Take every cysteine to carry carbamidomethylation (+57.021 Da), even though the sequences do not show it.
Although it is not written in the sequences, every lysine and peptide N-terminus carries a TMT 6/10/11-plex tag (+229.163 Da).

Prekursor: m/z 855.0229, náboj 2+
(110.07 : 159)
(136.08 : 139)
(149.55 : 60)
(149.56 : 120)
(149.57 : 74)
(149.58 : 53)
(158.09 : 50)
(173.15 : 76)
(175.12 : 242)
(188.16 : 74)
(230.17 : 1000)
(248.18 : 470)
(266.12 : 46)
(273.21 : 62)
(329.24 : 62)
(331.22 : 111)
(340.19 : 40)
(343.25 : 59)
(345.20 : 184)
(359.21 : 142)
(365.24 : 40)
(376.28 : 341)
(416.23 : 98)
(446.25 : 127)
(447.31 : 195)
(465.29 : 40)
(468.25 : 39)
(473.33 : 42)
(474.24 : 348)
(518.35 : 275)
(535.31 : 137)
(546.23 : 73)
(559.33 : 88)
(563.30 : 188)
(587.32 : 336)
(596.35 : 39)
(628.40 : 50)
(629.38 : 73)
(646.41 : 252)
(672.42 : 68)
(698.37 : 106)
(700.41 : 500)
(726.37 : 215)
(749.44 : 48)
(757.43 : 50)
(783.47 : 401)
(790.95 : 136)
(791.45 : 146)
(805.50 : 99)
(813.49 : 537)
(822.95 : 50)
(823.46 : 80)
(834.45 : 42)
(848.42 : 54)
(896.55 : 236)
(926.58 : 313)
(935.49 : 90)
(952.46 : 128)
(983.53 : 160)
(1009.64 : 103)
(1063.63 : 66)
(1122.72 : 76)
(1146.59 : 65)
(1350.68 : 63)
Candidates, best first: {"DEILLLHQAAK": 0.99}
Elemental formula: C72[13C]8H135N17[15N]2O21; Calculated mass: 1708.0289 Da; Error: +1.4 ppm; Share of listed intensity explained: 59%
Assignments: immonium H 110.07 | intact tag 230.17 | int. HQ 266.12 | b1 345.20 | y1 376.28 | a2 446.25 | y2 447.31 | b2 474.24 | y3 518.35 | a3 559.33 | b3 587.32 | b8^2+ 596.35 | y4-18 628.40 | y4-17 629.38 | y4 646.41 | a4 672.42 | b4 700.41 | y5 783.47 | b5 813.49 | y6 896.55 | b6 926.58 | y7 1009.64 | b7 1063.63 | y8 1122.72
Looks chimeric with: EGFYPEIQGNVAR [z=2] - y1 175.12 | b2 416.23 | b3 563.30 | b4 726.37 | y7 757.43 | b6 952.46 | y9 983.53 | y10 1146.59 | y12 1350.68

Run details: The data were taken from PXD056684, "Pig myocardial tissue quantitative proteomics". Organism of origin: Sus scrofa domesticus. Recorded for this sample: strain: Large White; material: myocardial tissue. The protease used was trypsin. The fragmentation method was HCD, and the measurements were made on Orbitrap Fusion.